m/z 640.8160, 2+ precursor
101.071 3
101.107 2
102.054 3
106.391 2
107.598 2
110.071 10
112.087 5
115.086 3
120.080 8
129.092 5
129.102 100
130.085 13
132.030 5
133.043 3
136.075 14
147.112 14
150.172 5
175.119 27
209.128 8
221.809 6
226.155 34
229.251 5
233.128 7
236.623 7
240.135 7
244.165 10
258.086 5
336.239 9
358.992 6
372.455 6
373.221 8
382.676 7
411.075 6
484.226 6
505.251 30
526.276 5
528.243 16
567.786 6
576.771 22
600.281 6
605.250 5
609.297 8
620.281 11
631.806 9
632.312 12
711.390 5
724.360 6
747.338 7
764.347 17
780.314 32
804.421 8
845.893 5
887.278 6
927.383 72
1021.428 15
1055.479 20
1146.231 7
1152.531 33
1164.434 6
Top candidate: KPKFC(cam)DVC(cam)AR
Assignment confidence: 99%
Cleavages seen: 7 of 9
Order not shown by the fragments: V7-A9
Marked peaks: 927.383 = y7 | 226.155 = b2 | 1152.531 = y9 | 780.314 = y6 | 505.251 = y4 | 175.119 = y1 | 576.771 = y9++ | 1055.479 = y8 | 528.243 = y8++ | 632.312 = parent-H2O++ iso1 | 620.281 = y5 | 631.806 = parent-H2O++ | 336.239 = b3-H2O | 373.221 = internal PKF | 120.080 = Imm-F | 209.128 = b2-NH3 | 112.087 = Imm-R-NH3 | 133.043 = Imm-C(cam) | 101.107 = a1

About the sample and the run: Sample details: run type: standard. Fragmentation type: HCD. Material: synthetic peptides.